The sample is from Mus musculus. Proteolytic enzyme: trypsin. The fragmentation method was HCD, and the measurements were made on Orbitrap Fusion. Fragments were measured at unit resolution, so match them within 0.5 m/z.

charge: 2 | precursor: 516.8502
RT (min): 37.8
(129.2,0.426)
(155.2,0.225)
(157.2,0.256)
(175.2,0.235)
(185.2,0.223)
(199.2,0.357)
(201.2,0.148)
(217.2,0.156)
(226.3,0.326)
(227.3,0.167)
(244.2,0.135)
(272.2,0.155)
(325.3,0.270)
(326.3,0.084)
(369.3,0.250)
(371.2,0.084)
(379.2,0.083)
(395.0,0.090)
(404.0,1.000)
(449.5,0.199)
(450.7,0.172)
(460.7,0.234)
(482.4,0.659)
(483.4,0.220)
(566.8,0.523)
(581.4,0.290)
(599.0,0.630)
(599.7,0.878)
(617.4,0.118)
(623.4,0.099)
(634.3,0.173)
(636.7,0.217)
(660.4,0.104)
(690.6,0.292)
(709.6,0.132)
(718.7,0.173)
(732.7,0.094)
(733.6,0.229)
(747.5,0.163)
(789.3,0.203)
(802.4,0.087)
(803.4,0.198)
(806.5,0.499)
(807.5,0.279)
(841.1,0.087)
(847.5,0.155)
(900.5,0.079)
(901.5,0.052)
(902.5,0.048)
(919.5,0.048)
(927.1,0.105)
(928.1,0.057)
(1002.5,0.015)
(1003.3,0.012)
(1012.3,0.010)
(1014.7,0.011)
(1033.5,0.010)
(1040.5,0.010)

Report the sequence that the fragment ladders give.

For the precursor at m/z 516.8502 in charge state 2+, the neutral mass is 1031.686 Da.

Reading from the C-terminal end, the y series starts at water plus a proton (19.018):
y1 175.2: +156.2 = R
y2 272.2: +97.0 = P
y4 482.4: +210.2 = a gap that may be L/I + P (this step gives no order)
y5 581.4: +99.0 = V
y6 709.6: +128.2 = K/Q
y7 806.5: +96.9 = P
y8 919.5: +113.0 = L/I
The gap from the last y ion to the whole peptide (MH+) is 113.2, which corresponds to L/I

Reading, N- to C-terminus: LLP(K/Q)V(210.2 Da)PR (unresolved stretches are given as masses). Leu and Ile weigh the same, so both are written L.

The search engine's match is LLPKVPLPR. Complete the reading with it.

PL weighs 210.137, for the gap of 210.2.
The peptide's calculated mass is 1031.686 Da.

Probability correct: 99%
Interpreted peaks: 157.2 = y1-H2O, 175.2 = y1, 199.2 = a2, 272.2 = y2, 404.0 = y7++, 460.7 = y8++, 482.4 = y4, 483.4 = y4 iso1, 581.4 = y5, 709.6 = y6, 806.5 = y7, 807.5 = y7 iso1, 919.5 = y8